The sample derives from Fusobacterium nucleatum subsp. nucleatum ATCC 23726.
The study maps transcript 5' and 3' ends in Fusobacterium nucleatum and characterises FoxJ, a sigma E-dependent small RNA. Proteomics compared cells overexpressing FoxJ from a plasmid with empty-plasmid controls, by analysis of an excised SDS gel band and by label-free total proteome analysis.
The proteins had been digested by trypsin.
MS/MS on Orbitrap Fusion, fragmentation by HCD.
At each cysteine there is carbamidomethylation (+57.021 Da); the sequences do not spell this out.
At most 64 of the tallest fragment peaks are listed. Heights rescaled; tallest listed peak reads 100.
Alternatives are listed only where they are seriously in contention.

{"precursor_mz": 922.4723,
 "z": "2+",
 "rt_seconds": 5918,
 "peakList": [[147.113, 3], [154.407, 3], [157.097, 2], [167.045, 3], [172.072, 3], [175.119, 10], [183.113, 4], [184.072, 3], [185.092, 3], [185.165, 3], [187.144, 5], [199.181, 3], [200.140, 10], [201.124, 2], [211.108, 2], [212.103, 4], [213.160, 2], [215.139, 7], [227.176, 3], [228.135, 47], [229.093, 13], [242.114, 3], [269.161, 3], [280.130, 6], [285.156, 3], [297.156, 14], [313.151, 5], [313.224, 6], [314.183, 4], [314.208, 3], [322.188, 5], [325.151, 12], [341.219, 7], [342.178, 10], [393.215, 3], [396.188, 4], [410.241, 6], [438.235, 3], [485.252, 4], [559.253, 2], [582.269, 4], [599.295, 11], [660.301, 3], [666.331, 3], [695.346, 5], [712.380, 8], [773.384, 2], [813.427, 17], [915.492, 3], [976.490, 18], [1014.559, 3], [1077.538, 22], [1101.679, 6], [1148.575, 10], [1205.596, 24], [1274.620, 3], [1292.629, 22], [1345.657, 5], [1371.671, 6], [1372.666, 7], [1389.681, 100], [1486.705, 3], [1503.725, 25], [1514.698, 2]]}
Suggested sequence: GGIINPSGATYTINYFR
Estimated probability: 0.99
Modifications: none | Chemical formula: C84H126N22O25 | Calculated mass: 1842.9264 Da | Bonds covered: 14 of 16 | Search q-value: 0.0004 | Source protein: Uncharacterized protein (HMPREF0397_1480, D5RE45) | Species: Fusobacterium nucleatum | Observed mass: 1842.930 Da | Order not fixed by the main ion series: G1-I3
Labelled peaks: 175.119 y1 | 322.188 y2 | 485.252 y3 | 599.295 y4 | 712.380 y5 | 813.427 y6 | 976.490 y7 | 1077.538 y8 | 1148.575 y9 | 1205.596 y10 | 1292.629 y11 | 1389.681 y12 | 695.346 y12(2+) | 1503.725 y13 | 228.135 b3 | 341.219 b4 | 582.269 y4-NH3 | 1274.620 y11-H2O | 1371.671 y12-H2O | 1372.666 y12-NH3 | 1486.705 y13-NH3 | 438.235 b5-NH3 | 200.140 a3 | 313.224 a4 | 157.097 internal PS-CO | 185.092 internal PS | 187.144 internal TI-CO | 199.181 internal II-CO | 212.103 internal NP | 215.139 internal TI | 227.176 internal II | 242.114 internal PSG | 313.151 internal PSGA